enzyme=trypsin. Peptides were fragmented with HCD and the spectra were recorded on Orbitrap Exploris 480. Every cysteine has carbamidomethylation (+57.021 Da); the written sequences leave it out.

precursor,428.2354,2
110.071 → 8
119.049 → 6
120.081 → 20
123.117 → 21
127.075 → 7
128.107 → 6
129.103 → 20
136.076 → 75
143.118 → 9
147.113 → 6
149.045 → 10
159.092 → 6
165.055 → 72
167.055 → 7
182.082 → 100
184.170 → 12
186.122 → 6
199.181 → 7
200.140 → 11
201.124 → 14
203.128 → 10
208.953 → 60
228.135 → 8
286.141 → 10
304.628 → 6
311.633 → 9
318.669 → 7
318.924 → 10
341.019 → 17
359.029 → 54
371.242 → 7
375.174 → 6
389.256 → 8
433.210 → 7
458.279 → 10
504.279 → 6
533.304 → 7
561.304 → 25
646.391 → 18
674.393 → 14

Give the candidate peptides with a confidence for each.
KFLDGIY (probable, 95%)

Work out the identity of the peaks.
  182.082 y1
  136.076 imm. Y
  561.304 b5
  120.081 imm. F
  646.391 a6
  674.393 b6
  286.141 int(LDG)
  389.256 b3
  371.242 b3-H2O
  433.210 int(FLDG)
  504.279 b4

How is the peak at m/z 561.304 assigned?
Ion: b5. m/z: 561.304. Corresponds to the first 5 residues (KFLDG), charge 1+.

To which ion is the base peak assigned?
The ion observed at m/z 182.082 is y1. It represents the last residue (Y), charge 1+.

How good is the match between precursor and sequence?
Calculated m/z: 428.2342; error: +2.9 ppm.

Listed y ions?
y1.